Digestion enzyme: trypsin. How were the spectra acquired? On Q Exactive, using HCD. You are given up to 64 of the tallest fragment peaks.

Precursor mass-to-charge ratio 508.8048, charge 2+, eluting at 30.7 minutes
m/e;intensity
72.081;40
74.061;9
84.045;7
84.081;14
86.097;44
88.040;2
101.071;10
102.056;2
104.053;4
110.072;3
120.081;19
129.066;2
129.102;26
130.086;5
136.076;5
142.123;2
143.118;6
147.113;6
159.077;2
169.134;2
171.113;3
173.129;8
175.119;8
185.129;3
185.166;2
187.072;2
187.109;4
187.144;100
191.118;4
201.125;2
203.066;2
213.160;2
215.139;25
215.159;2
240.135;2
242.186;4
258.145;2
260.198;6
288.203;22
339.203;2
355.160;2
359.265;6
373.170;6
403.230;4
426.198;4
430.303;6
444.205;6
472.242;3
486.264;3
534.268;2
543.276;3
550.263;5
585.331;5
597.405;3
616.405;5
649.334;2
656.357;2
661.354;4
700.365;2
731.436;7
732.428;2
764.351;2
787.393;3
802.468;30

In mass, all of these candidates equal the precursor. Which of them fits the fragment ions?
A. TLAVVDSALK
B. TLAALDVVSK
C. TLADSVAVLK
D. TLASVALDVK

Option C.

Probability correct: 0.99
Assigned peaks: y1 147.113 | y2 260.198 | y3 359.265 | y4 430.303 | y6 616.405 | y7 731.436 | y8 802.468 | b2 215.139 | y1-H2O 129.102 | y1-NH3 130.086 | y2-H2O 242.186 | a1 74.061 | a2 187.144 | VA-CO internal 143.118 | AD-CO internal 159.077 | VA internal 171.113 | LA internal 185.129 | VL-CO internal 185.166 | AD internal 187.072 | SV internal 187.109 | DS internal 203.066 | VL internal 213.160 | SVA-H2O internal 240.135 | SVA internal 258.145 | ADSV internal 373.170 | Imm-V 72.081 | Imm-K-NH3 84.081 | Imm-L/I 86.097 | Imm-D 88.040